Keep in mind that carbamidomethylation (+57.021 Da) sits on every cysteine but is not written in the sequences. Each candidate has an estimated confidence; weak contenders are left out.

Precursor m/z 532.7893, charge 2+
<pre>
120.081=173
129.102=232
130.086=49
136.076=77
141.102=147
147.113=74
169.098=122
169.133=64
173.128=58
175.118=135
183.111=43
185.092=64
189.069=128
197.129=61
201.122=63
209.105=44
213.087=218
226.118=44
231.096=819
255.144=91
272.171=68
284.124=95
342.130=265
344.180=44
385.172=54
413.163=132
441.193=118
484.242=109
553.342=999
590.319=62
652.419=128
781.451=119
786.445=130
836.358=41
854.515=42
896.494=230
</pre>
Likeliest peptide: APDEVPLAPR
Estimated confidence: 99%
Modifications: none
Chemical formula: C47H77N13O15
Theoretical neutral mass: 1063.5662 Da
Error: -2.0 ppm
Intensity explained: 56%
Cleavages seen: 6 of 9
Order taken from the database: A1-P2, P6-A8
Peaks accounted for: 141.102 -> a2+, 169.098 -> b2+, 169.133 -> int VP-CO, 175.118 -> y1+, 185.092 -> int PD-CO, 197.129 -> int VP, 213.087 -> int PD, 255.144 -> y2-NH3+, 272.171 -> y2+, 284.124 -> b3+, 342.130 -> int PDE, 385.172 -> a4+, 413.163 -> b4+, 553.342 -> y5+, 652.419 -> y6+, 781.451 -> y7+, 896.494 -> y8+

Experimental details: Sample organism: Rattus norvegicus. The protein sample was treated with trypsin for digestion. Spectrometer: Q Exactive.